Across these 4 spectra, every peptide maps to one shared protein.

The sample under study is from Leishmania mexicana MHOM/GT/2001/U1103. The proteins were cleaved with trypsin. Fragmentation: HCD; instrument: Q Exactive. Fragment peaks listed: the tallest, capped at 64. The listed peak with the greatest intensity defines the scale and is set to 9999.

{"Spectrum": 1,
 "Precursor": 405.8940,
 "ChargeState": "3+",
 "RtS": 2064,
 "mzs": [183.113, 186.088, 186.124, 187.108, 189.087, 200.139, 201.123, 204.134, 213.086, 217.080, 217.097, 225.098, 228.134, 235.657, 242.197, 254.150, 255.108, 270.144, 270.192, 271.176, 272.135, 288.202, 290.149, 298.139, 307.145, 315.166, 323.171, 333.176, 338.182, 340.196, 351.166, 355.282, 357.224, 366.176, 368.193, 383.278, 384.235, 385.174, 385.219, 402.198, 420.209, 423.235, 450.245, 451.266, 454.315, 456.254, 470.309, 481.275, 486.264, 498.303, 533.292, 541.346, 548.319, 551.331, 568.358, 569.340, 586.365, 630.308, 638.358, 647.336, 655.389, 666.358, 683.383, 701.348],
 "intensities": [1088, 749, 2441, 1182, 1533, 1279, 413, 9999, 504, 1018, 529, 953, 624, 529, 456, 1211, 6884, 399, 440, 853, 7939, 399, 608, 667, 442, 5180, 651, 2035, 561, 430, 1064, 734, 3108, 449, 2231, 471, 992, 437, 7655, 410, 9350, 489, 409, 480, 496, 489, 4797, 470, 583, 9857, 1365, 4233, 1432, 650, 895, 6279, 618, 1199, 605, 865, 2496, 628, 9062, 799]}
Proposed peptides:
- DRLLANISEGK	near certain, 99%
Explained peaks: 183.11 -> internal-IS-18; 186.09 -> internal-AN; 186.12 -> y2-18; 187.11 -> y2-17; 189.09 -> internal-SE-28; 200.14 -> internal-NI-28; 201.12 -> internal-IS; 204.13 -> y2; 217.08 -> internal-SE; 228.13 -> internal-NI; 242.20 -> internal-RL-28; 255.11 -> b2-17; 270.19 -> internal-RL; 272.14 -> b2; 315.17 -> y3-18; 333.18 -> y3; 357.22 -> a3; 368.19 -> b3-17; 383.28 -> internal-RLL; 385.22 -> b3; 402.20 -> y4-18; 420.21 -> y4; 454.32 -> internal-RLLA; 470.31 -> a4; 481.28 -> b4-17; 498.30 -> b4; 533.29 -> y5; 541.35 -> a5; 551.33 -> b5-18; 569.34 -> b5; 630.31 -> y6-17; 647.34 -> y6; 655.39 -> a6; 666.36 -> b6-17; 683.38 -> b6; 701.35 -> y7-17

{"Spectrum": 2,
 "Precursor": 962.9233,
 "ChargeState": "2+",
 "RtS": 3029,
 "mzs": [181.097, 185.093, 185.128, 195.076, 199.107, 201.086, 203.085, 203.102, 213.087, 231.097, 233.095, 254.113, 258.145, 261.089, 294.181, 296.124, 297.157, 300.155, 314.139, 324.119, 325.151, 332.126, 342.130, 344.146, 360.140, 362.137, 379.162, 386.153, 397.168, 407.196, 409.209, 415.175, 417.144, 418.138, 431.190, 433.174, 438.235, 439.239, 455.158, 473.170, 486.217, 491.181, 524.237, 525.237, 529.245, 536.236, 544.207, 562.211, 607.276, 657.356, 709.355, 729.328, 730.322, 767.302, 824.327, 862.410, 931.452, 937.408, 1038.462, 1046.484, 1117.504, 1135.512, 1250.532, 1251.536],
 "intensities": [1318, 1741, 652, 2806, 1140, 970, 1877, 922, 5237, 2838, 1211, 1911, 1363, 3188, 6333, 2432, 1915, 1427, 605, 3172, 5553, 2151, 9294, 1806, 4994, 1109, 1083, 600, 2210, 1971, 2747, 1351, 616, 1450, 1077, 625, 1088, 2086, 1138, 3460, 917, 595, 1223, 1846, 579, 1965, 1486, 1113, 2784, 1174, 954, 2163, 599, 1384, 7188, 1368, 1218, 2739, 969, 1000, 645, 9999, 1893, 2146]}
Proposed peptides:
- ETEMALDPTIGC[+57.0215]AEMEK	near certain, 99%
Explained peaks: 181.10 -> internal-PT-18; 185.13 -> internal-AL; 199.11 -> internal-PT; 201.09 -> internal-AE; 203.09 -> internal-MA; 203.10 -> a2; 213.09 -> b2-18; 231.10 -> b2; 233.10 -> internal-EM-28; 258.15 -> y2-18; 261.09 -> internal-EM; 300.16 -> internal-ALD; 332.13 -> internal-EMA; 342.13 -> b3-18; 360.14 -> b3; 362.14 -> internal-TEM; 407.20 -> y3; 418.14 -> internal-GC[+57.0215]AE; 433.17 -> internal-TEMA; 473.17 -> b4-18; 491.18 -> b4; 529.25 -> internal-PTIGC[+57.0215]; 536.24 -> y4; 544.21 -> b5-18; 562.21 -> b5; 607.28 -> y5; 767.30 -> y6; 824.33 -> y7; 937.41 -> y8; 1038.46 -> y9; 1117.50 -> y10-18; 1135.51 -> y10; 1250.53 -> y11; 1251.54 -> y11+i

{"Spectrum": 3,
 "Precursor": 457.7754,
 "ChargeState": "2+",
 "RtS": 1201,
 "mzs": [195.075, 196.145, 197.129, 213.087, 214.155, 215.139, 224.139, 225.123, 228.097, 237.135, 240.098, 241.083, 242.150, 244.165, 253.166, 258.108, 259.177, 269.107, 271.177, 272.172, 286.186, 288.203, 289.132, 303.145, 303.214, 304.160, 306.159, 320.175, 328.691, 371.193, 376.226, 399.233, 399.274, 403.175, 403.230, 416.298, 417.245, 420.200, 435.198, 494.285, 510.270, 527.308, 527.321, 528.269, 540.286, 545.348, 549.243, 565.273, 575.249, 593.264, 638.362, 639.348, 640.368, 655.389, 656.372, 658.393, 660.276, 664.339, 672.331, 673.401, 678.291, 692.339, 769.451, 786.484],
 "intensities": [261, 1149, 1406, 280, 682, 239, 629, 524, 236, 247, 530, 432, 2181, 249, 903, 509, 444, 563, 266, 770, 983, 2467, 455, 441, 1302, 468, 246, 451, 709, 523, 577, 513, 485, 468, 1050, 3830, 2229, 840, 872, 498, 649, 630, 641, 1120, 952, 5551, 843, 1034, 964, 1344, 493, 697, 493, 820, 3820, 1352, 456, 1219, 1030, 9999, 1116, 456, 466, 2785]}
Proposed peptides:
- GALQEIRK	near certain, 99%
Explained peaks: 214.16 -> a3; 224.14 -> b3-18; 240.10 -> internal-QE-18; 242.15 -> b3; 258.11 -> internal-QE; 286.19 -> y2-17; 303.21 -> y2; 328.69 -> y5-17^2; 371.19 -> internal-LQE; 399.23 -> internal-EIR; 399.27 -> y3-17; 416.30 -> y3; 655.39 -> y5-18; 656.37 -> y5-17; 673.40 -> y5; 769.45 -> y6-17; 786.48 -> y6

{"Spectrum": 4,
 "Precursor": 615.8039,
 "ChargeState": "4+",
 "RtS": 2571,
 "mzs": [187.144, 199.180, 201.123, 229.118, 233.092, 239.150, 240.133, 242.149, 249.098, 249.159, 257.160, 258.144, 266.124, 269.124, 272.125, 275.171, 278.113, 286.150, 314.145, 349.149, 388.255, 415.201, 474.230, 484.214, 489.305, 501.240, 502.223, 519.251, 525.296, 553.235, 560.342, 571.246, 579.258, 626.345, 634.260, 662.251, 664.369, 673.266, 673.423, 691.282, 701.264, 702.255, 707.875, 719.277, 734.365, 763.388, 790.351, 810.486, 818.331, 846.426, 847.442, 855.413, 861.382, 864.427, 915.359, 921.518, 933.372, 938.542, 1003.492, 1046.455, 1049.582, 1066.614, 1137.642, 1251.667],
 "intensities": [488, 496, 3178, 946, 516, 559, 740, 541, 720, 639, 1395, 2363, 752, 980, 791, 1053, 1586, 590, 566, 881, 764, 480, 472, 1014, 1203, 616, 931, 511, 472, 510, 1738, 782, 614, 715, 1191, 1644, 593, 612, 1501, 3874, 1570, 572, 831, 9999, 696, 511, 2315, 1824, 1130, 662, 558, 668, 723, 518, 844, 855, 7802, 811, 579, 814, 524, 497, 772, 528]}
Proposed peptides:
- ERESC[+57.0215]GVDLYNAQQHLATLQK	near certain, 99%
Explained peaks: 201.12 -> internal-DL-28; 229.12 -> internal-DL; 242.15 -> internal-LQ; 257.16 -> y2-18; 258.14 -> y2-17; 266.12 -> internal-QH; 269.12 -> b2-17; 272.13 -> internal-GVD; 275.17 -> y2; 278.11 -> internal-YN; 286.15 -> b2; 314.15 -> internal-NAQ; 349.15 -> internal-YNA; 388.26 -> y3; 415.20 -> b3; 474.23 -> a4; 484.21 -> b4-18; 489.31 -> y4; 502.22 -> b4; 525.30 -> y9-17^2; 560.34 -> y5; 626.35 -> y11^2; 634.26 -> a5; 662.25 -> b5; 673.42 -> y6; 691.28 -> a6; 701.26 -> b6-18; 702.26 -> b6-17; 707.88 -> y12^2; 719.28 -> b6; 790.35 -> a7; 810.49 -> y7; 818.33 -> b7; 915.36 -> b8-18; 921.52 -> y8-17; 933.37 -> b8; 938.54 -> y8; 1046.46 -> b9; 1049.58 -> y9-17; 1066.61 -> y9; 1137.64 -> y10; 1251.67 -> y11

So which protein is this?
BRE1 E3 ubiquitin ligase (LMXM_32_0590, E9B3P0).

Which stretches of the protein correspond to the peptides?
ERESCGVDLYNAQQHLATLQK (61-81), GALQEIRK (386-393), DRLLANISEGK (554-564), ETEMALDPTIGCAEMEK (660-676).

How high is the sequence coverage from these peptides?
Covered residues: 57/875 (7%).